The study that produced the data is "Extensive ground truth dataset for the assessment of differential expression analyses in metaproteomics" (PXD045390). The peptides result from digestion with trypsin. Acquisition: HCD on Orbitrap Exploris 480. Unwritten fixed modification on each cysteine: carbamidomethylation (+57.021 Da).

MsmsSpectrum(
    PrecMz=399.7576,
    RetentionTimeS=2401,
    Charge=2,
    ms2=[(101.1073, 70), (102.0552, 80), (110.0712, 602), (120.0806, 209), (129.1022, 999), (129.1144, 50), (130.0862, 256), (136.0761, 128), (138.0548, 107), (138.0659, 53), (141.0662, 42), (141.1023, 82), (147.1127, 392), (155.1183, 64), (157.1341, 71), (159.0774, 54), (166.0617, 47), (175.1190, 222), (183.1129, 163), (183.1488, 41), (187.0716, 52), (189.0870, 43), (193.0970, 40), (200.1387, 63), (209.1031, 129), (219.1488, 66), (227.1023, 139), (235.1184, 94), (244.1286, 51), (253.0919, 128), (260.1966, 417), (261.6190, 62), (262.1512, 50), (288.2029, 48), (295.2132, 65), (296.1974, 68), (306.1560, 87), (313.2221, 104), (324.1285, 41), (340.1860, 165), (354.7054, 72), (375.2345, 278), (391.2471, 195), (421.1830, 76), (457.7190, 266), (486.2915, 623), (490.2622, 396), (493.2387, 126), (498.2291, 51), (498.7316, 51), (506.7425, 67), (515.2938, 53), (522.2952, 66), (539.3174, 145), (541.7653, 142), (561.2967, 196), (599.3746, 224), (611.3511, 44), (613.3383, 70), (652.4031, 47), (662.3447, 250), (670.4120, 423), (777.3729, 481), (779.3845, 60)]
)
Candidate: KAIPELK 99%
Modifications: none
Chemical formula: C37H67N9O10
Monoisotopic mass: 797.5011 Da
Error: -0.6 ppm
Explained intensity: 45%
Cleavages seen: 5 of 6
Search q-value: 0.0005
Measured neutral mass: 797.501 Da
Order not shown by the fragments: P4-E5
Peak assignments: 101.1073: a1; 102.0552: imm(E); 129.1022: y1-H2O; 130.0862: y1-NH3; 147.1127: y1; 183.1129: b2-NH3; 200.1387: b2; 260.1966: y2; 295.2132: b3-H2O; 296.1974: b3-NH3; 313.2221: b3; 340.1860: int. IPE; 391.2471: prec-NH3++; 486.2915: y4; 522.2952: b5-NH3; 539.3174: b5; 599.3746: y5; 652.4031: b6; 670.4120: y6
Probable co-eluting peptide: LPAHDTADSIR, charge 3, m/z 399.21; its peaks: 175.1190: y1; 288.2029: y2; 375.2345: y3; 490.2622: y4; 561.2967: y5; 662.3447: y6; 777.3729: y7